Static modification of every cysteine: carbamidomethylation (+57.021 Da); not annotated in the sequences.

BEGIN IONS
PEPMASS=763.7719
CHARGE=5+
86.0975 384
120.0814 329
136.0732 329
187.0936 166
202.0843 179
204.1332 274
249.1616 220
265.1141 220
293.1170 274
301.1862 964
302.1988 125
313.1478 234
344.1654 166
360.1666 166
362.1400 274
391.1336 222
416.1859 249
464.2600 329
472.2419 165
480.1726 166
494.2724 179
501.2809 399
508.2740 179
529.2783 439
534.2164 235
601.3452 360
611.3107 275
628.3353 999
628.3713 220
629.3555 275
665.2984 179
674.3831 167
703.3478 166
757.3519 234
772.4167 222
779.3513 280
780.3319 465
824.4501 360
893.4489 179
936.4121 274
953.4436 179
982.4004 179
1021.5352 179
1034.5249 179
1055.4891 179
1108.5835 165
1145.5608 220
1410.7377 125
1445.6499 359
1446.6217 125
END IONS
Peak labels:
ion	m/z
y2	204.13
y3	301.19
y7	779.35
y9	1055.49
y12	1445.65
b4	416.19
b5	529.28
b6	628.34
b8	824.45
b6-NH3	611.31
a5	501.28
immonium L/I	86.10
immonium F	120.08
immonium Y	136.07
Potential peptides:
#1 NPFGLVPVLENSQGQLIYESAITCEYLDEAYPGK	90%
PTMs: only the fixed ones; Molecular formula: C172H260N40O56S; Calculated monoisotopic mass: 3813.8448 Da; Explained intensity: 43%; Cleavages seen: 9 of 33; Protein: Glutathione S-transferase omega-1 (GSTO1, P78417); Order taken from the database: N1-G4, P7-V8, L9-I22, T23-E25, Y26-L27, D28-Y31, G33-K34

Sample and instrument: Biological source: Homo sapiens. The peptides come from proteins digested with trypsin. Data were collected on TripleTOF 5600.